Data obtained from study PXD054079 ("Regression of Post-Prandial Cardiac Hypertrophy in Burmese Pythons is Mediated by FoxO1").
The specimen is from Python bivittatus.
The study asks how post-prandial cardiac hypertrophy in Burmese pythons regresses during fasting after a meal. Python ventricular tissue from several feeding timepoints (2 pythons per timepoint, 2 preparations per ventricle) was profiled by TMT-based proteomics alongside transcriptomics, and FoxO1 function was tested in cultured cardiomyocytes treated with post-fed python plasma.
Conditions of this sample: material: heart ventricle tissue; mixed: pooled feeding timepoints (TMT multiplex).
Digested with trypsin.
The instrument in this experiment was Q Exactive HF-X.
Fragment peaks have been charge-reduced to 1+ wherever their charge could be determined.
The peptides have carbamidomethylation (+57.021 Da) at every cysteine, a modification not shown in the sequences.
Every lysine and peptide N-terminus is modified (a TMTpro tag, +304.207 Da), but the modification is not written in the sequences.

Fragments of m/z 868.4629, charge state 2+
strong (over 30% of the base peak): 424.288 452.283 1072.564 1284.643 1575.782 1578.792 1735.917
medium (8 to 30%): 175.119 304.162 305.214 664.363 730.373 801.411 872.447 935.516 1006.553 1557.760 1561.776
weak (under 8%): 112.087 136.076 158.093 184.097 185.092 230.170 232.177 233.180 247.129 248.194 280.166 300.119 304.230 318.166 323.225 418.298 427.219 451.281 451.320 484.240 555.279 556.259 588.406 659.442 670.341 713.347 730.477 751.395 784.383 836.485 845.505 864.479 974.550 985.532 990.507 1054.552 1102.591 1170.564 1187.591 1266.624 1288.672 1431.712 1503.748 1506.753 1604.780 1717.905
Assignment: FPDSLAAPSLEER (almost certain)
PTMs: only the fixed ones
Monoisotopic mass: 1734.9113 Da
Precursor mass error: -0.0 ppm
Matched intensity: 67%
Backbone bonds with an ion: 9 of 12
From protein: SPARC-related modular calcium-binding protein 1-like isoform X1 (LOC103057598, A0A9F5ILV8)
Location: 361-373
Taxon: Python bivittatus
Observed mass: 1734.911 Da
Ions assigned: 112.087 = imm(R-NH3), 158.093 = y1-NH3, 175.119 = y1, 185.092 = internal-PS, 300.119 = internal-PDS, 304.162 = y2, 305.214 = tag ion, 424.288 = a1, 427.219 = internal-PSLE, 452.283 = b1, 484.240 = internal-PDSLA, 555.279 = internal-PDSLAA, 556.259 = internal-PSLEE, 664.363 = b3, 713.347 = y6-NH3, 730.373 = y6, 751.395 = b4, 784.383 = y7-NH3, 801.411 = y7, 836.485 = a5, 864.479 = b5, 872.447 = y8, 935.516 = b6, 985.532 = y9, 1006.553 = b7, 1054.552 = y10-H2O, 1072.564 = y10, 1170.564 = y11-NH3, 1187.591 = y11, 1266.624 = y12-H2O, 1284.643 = y12, 1735.917 = precursor